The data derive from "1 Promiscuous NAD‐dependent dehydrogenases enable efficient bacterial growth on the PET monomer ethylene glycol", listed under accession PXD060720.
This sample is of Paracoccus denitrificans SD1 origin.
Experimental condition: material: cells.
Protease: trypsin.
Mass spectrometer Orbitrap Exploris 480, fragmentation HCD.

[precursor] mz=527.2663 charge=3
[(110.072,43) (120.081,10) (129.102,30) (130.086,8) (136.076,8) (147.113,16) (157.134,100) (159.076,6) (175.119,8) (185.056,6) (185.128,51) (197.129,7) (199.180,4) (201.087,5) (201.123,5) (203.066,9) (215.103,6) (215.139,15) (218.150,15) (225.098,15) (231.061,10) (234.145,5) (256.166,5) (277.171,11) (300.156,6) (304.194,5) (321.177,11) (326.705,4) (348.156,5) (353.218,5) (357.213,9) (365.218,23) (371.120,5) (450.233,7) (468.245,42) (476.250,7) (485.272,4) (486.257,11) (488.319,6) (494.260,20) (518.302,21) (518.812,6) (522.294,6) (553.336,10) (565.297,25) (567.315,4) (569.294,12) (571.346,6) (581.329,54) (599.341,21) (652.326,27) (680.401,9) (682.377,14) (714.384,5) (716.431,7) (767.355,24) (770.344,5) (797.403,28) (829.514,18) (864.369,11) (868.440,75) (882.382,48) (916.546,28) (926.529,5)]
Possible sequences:
- EIKDIVN(deam)DSAEFAK (99%)
Modifications: deamidation on N7; Formula: C69H110N16O26; Monoisotopic mass: 1578.7777 Da; Precursor mass error: -0.4 ppm; Intensity explained: 43%; Bonds covered: 10 of 13; Protein: Pyruvate dehydrogenase E1 component subunit alpha (pdhA, A1B8W4); Species: Paracoccus denitrificans; Precursor neutral mass: 1578.777 Da; Residues whose order the peaks leave open: E1-D4
Fragment assignments:
120.081  Imm-F
129.102  y1-H2O
130.086  y1-NH3
147.113  y1
201.123  y2-NH3
215.139  a2
218.150  y2
348.156  int. AEF
353.218  b3-H2O
357.213  int. IKD
365.218  y3
468.245  b4-H2O
476.250  y4-H2O
486.257  b4
494.260  y4
565.297  y5
571.346  a5
581.329  b5-H2O
599.341  b5
652.326  y6
680.401  b6-H2O
767.355  y7
864.369  y8-H2O
882.382  y8